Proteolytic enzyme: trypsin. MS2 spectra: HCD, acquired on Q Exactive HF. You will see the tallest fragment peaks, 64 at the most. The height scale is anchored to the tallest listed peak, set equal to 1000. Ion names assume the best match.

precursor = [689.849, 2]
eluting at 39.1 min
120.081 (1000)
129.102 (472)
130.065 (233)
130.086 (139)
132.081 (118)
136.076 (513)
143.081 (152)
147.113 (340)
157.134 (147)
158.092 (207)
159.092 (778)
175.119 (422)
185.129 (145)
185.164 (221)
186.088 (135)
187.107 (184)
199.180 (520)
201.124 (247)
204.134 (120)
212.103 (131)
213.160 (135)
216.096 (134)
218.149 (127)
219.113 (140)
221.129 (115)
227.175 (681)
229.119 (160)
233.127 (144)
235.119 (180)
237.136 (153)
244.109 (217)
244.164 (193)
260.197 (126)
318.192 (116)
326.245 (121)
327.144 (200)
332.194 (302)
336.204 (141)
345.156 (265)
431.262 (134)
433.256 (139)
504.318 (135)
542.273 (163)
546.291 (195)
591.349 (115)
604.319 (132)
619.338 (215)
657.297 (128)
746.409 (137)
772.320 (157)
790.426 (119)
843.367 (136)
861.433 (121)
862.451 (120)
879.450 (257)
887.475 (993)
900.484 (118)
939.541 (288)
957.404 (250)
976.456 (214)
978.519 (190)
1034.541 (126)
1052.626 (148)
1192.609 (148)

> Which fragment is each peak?
imm F 120.081, y8 887.475, imm W 159.092, y1 175.119, b3 345.156, b2 244.109, y1-NH3 158.092, b3-H2O 327.144, y11 1192.609, y5 604.319, y9 1034.541, y7 790.426

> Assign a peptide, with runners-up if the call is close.
WGTFPSVSVGWR
Certainty: confident

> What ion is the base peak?
The ion observed at m/z 120.081 is imm F. It represents the immonium ion of phenylalanine.